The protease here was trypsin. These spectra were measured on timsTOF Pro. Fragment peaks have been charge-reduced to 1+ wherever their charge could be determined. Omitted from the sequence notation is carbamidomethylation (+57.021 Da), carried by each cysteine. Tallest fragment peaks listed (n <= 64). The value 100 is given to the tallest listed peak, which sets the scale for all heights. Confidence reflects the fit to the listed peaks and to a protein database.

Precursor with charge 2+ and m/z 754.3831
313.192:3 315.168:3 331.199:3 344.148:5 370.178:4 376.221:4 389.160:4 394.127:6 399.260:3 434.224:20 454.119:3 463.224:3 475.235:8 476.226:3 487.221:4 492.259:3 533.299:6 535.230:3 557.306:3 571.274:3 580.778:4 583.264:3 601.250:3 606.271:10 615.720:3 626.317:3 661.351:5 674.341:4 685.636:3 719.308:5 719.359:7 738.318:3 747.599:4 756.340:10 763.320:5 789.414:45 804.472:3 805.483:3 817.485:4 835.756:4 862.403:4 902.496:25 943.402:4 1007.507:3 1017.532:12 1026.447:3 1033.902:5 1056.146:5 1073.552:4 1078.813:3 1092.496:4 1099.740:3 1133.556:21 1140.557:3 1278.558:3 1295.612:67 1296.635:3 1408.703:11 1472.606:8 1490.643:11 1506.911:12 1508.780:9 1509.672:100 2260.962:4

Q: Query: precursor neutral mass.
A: (m/z − 1.00728) × 2 = 1506.752 Da.

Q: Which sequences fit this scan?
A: VLYN[Deamidated]DLGAQVTEGK 99%

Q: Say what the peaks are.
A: 434.22 = y4 | 533.30 = y5 | 661.35 = y6 | 789.41 = y8 | 902.50 = y9 | 1017.53 = y10 | 1295.61 = y12 | 1408.70 = y13 | 376.22 = b3 | 606.27 = b5 | 719.36 = b6 | 315.17 = y3-H2O | 344.15 = int N[Deamidated]DL | 394.13 = int YN[Deamidated]D

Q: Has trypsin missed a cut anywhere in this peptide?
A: None were missed.

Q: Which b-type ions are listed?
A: b3, b5 and b6.